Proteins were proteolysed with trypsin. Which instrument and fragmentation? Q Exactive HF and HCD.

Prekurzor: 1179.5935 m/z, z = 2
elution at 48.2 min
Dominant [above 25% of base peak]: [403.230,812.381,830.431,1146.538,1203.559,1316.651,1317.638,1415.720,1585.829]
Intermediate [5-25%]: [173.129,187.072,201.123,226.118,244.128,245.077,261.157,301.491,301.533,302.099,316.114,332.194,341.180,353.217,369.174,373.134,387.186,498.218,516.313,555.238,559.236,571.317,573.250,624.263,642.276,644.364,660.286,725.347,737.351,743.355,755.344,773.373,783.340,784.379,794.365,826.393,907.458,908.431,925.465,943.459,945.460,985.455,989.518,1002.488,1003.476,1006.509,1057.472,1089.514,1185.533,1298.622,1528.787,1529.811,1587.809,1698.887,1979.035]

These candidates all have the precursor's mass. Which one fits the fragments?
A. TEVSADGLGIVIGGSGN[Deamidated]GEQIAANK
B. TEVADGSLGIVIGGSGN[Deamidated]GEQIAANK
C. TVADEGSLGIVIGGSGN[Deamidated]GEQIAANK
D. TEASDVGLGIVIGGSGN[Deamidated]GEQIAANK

Answer: C (TVADEGSLGIVIGGSGN[Deamidated]GEQIAANK).

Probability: 0.99
Assigned peaks:
1203.559,y13
830.431,y8
1316.651,y14
403.230,y4
1415.720,y15
1585.829,y17
812.381,b9-H2O
1146.538,y12
332.194,y3
261.157,y2
516.313,y5
173.129,a2
1002.488,y10
925.465,b10-H2O
755.344,b8-H2O
945.460,y9
1089.514,y11
555.238,b6-H2O
201.123,b2
642.276,b7-H2O
644.364,y6
943.459,b10
1528.787,y16
573.250,b6
369.174,b4-H2O
660.286,b7
187.072,int AD
773.373,b8
498.218,b5-H2O
302.099,int DEG
1185.533,y13-H2O
387.186,b4
1298.622,y14-H2O
373.134,int ADEG
245.077,int DE
244.128,y2-NH3
1698.887,y18
985.455,y10-NH3
316.114,int ADE